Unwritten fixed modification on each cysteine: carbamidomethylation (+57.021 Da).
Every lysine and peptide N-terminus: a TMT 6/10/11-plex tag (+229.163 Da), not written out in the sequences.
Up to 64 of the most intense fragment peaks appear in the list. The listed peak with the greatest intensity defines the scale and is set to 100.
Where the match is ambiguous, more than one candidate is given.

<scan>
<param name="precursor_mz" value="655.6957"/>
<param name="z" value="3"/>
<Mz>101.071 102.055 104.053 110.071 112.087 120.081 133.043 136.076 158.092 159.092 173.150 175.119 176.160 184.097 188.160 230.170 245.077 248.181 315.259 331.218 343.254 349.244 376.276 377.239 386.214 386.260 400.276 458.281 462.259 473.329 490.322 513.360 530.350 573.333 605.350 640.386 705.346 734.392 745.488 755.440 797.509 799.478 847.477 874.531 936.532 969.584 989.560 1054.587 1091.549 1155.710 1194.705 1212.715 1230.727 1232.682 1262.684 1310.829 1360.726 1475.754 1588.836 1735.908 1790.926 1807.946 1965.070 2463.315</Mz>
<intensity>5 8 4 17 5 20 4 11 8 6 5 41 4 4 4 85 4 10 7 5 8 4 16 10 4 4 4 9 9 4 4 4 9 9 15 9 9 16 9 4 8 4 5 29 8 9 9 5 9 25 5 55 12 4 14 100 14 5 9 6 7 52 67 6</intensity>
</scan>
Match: FLDELEDEAKAAR
Match probability: 99%
Lower-ranked matches: none in contention
Elemental formula: C81[13C]8H143N19[15N]2O28
Monoisotopic mass: 1964.0621 Da
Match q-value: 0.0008
Precursor neutral mass: 1964.065 Da
Residues the ladder does not order: A9-A12
Assignments:
ion	m/z
cleaved tag	230.17
prec	1965.07
y1	175.12
y6	874.53
imm F	120.08
b4	734.39
b3	605.35
y10	1360.73
b1	377.24
y5	745.49
y12	1588.84
b7	1091.55
y7	989.56
y1-NH3	158.09
imm E	102.06
y11	1475.75
b5	847.48
imm R-NH3	112.09
a1	349.24
b2	490.32

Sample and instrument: Material from Homo sapiens was analysed. Sample conditions: material: esophageal biopsy; multiplexed: Barrett's esophagus, paired adjacent normal and non-Barrett's control biopsies. Protease for the digest: trypsin. Spectra from Q Exactive HF-X. Fragments with a clear isotope pattern were recalculated as singly charged ions.